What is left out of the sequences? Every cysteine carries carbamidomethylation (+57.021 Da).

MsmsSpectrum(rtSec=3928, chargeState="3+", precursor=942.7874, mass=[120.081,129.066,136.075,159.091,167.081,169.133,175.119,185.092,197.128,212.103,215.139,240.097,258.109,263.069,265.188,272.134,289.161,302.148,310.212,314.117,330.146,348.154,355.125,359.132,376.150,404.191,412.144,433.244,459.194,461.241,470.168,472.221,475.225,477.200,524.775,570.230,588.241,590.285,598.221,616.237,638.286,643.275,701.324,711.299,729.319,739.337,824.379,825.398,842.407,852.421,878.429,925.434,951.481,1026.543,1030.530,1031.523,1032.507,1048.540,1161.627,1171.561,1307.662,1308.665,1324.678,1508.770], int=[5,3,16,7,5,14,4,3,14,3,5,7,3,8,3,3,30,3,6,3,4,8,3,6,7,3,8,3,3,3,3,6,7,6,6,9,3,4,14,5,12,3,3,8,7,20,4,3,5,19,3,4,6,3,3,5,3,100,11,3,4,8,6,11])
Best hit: EQDGWLLTLDM(ox)PSYLPVLTYADNR, probability 90%
Mods: oxidation on M11
Molecular formula: C127H192N30O41S
Calculated monoisotopic mass: 2825.3582 Da
Error: -6.3 ppm
Backbone bonds with an ion: 17 of 23
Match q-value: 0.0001
Order not shown by the fragments: E1-Q2, D3-W5, T8-D10, P12-S13
Peak annotations:
mz,ion
175.12,y(1)
289.16,y(2)
404.19,y(3)
475.23,y(4)
638.29,y(5)
739.34,y(6)
852.42,y(7)
951.48,y(8)
1048.54,y(9)
524.78,y(9)++
1161.63,y(10)
1324.68,y(11)
1508.77,y(13)
258.11,b(2)
616.24,b(5)
729.32,b(6)
842.41,b(7)
1171.56,b(10)
272.13,y(2)-NH3
1030.53,y(9)-H2O
1031.52,y(9)-NH3
1307.66,y(11)-NH3
240.10,b(2)-H2O
355.13,b(3)-H2O
412.14,b(4)-H2O
598.22,b(5)-H2O
925.43,b(8)-H2O
588.24,a(5)
701.32,a(6)
167.08,internal-PS-H2O
169.13,internal-PV-CO
185.09,internal-PS
197.13,internal-PV
215.14,internal-LT
263.07,internal-DM(ox)
310.21,internal-LPV
330.15,internal-PSY-H2O
348.15,internal-PSY
359.13,internal-DGW
461.24,internal-PSYL
472.22,internal-DGWL
477.20,internal-TLDM(ox)
136.08,Imm-Y
159.09,Imm-W

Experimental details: Proteolysis was carried out with trypsin. Acquired on Q Exactive with HCD.